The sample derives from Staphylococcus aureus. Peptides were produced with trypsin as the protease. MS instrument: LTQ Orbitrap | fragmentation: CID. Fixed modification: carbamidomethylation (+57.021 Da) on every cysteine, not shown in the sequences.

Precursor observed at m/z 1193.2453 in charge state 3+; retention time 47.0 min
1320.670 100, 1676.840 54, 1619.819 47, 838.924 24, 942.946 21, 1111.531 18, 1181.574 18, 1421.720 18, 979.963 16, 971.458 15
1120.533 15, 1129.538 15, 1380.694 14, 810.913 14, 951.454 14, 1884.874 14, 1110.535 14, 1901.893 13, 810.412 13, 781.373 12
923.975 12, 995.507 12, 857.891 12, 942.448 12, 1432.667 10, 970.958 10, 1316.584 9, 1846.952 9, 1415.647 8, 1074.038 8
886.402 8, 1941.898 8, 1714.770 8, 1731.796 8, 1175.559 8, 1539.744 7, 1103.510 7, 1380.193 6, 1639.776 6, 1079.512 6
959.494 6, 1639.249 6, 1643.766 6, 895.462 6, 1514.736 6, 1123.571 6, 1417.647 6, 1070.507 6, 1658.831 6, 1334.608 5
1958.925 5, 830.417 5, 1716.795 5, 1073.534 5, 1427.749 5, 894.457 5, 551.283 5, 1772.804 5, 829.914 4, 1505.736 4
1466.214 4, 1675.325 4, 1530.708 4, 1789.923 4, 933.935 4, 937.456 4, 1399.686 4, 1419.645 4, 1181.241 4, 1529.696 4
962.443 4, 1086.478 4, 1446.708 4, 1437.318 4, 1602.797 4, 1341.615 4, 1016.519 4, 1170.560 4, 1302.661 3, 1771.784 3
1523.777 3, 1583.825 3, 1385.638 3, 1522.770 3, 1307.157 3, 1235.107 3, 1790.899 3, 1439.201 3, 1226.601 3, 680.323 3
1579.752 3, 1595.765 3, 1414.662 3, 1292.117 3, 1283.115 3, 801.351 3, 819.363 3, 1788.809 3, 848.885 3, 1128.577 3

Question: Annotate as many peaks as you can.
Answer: y4 at 551.283, y5 at 680.323, y6 at 781.373, y7 at 894.457, y8 at 995.507, y9 at 1110.535, y11 at 1320.670, y12 at 1421.720, y13 at 1522.770, y14 at 1619.819, y14 2+ at 810.412, y15 at 1676.840, y15 2+ at 838.924, y16 at 1789.923, y16 2+ at 895.462, y17 at 1846.952, y17 2+ at 923.975, y18 2+ at 959.494, y19 2+ at 1016.519, y20 2+ at 1073.534, y25 2+ at 1380.193, y27 2+ at 1466.214, y28 2+ at 1539.744, b8 at 819.363, b13 at 1432.667, b16 at 1731.796, b17 at 1788.809, b18 at 1901.893, b18 2+ at 951.454, b19 at 1958.925, b19 2+ at 979.963, b22 2+ at 1129.538, b25 2+ at 1292.117, y11-H2O at 1302.661, y13-NH3 at 1505.736, y14-NH3 at 1602.797, y15-H2O at 1658.831, y15-H2O 2+ at 829.914, y15-NH3 2+ at 830.417, b8-H2O at 801.351, b12-NH3 at 1316.584, b13-H2O at 1414.662, b13-NH3 at 1415.647, b14-NH3 at 1529.696, b16-NH3 at 1714.770, b16-NH3 2+ at 857.891, b17-NH3 at 1771.784, b17-NH3 2+ at 886.402, b18-NH3 at 1884.874, b18-H2O 2+ at 942.448, b18-NH3 2+ at 942.946, b19-NH3 at 1941.898, b19-H2O 2+ at 970.958, b19-NH3 2+ at 971.458, b21-NH3 2+ at 1070.507, b22-H2O 2+ at 1120.533, b25-H2O 2+ at 1283.115, y14 2+ iso1 at 810.913, y20 2+ iso1 at 1074.038, y9 iso1 at 1111.531, y25 2+ iso1 at 1380.694, y13 iso1 at 1523.777, b14-NH3 iso1 at 1530.708

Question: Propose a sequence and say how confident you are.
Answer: QTAAQFGDFHVMVNNAGLGPTTPIDTITEEQFK (confidence 99%)

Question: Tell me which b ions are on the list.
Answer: b8, b13, b16, b17, b18, b19, b22 and b25.

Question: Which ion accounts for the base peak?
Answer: The peak at m/z 1320.670 is assigned to y11, which represents the last 11 residues (PIDTITEEQFK), charge 1+.